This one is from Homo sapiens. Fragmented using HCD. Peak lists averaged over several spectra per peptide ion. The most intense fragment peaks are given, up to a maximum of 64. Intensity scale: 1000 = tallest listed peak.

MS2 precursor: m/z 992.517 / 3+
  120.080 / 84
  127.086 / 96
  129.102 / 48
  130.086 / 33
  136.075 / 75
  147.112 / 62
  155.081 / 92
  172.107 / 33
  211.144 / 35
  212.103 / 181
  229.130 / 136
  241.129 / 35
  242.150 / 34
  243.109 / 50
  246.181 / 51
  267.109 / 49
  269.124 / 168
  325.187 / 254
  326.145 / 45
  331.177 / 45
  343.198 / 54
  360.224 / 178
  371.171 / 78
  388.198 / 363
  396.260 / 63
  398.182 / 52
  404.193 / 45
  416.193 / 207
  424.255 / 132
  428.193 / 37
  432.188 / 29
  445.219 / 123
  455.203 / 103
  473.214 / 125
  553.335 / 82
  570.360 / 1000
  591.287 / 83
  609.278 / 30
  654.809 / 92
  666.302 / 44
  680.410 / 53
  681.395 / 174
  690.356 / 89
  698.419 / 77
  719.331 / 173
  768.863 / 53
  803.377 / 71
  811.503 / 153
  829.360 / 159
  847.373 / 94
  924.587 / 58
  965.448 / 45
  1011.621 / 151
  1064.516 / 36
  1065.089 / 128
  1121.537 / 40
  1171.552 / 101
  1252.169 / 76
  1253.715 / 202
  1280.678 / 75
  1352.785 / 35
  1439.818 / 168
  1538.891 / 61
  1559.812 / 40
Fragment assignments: y1 (147.112) | y2 (246.181) | y3 (360.224) | y5 (570.360) | y6 (698.419) | y7 (811.503) | y8 (924.587) | y9 (1011.621) | y11 (1253.715) | y12 (1352.785) | y13 (1439.818) | y14 (1538.891) | y20^2 (1065.089) | y25^2 (1280.678) | b2 (155.081) | b3 (212.103) | b4 (269.124) | b5 (416.193) | b6 (473.214) | b10 (847.373) | b14 (1171.552) | b15^2 (654.809) | b16^2 (719.331) | b17^2 (768.863) | y1-H2O (129.102) | y1-NH3 (130.086) | y3-NH3 (343.198) | y5-NH3 (553.335) | y6-NH3 (681.395) | b5-H2O (398.182) | b6-H2O (455.203) | b8-H2O (609.278) | b9-H2O (666.302) | b10-H2O (829.360) | b18-H2O^2 (803.377) | a2 (127.086) | a4 (241.129) | a5 (388.198) | a6 (445.219) | PL internal (211.144) | LQ internal (242.150) | NQ internal (243.109) | HE internal (267.109) | PLN internal (325.187) | PLNV internal (424.255) | PGGIHE internal (591.287) | immonium F (120.080) | immonium Y (136.075)
Putative IDs:
#1 GPGGFGPGGYPGGIHEVSVNQSLLQPLNVK, probability 0.99
Modified residues: none
Elemental formula: C134H207N37O40
Share of listed intensity explained: 87%
Cleavages seen: 20 of 29
From protein: Keratin, type II cytoskeletal 2 epidermal (KRT2, P35908)
Protein's organism: Homo sapiens